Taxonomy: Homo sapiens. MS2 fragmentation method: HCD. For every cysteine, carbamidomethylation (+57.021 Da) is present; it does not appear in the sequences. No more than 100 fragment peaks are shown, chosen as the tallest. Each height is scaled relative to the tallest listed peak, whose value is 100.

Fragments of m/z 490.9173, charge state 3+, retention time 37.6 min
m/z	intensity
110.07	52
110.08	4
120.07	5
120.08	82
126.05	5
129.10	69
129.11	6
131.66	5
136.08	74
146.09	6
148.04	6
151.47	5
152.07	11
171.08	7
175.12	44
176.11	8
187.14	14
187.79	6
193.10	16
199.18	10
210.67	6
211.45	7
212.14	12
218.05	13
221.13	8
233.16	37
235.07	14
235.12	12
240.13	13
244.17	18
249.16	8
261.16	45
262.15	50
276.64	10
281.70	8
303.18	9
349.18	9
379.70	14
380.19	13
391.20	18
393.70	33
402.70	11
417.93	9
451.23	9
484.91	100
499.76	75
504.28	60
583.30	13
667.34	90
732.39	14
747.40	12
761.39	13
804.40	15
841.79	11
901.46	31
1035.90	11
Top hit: QSEKPPHYLESR [99%]
PTMs: none | Molecular formula: C64H99N19O21 | Theoretical neutral mass: 1469.7263 Da | Residues the ladder does not order: Q1-K4
Ion assignments:
m/z 110.07: H immonium
m/z 136.08: Y immonium
m/z 175.12: y1
m/z 235.12: int(PH)
m/z 262.15: y2
m/z 276.64: b5-H2O++
m/z 391.20: y3
m/z 393.70: b7-H2O++
m/z 402.70: b7++
m/z 451.23: y7++
m/z 484.91: parent-H2O+++
m/z 499.76: y8++
m/z 504.28: y4
m/z 667.34: b6
m/z 804.40: b7
m/z 901.46: y7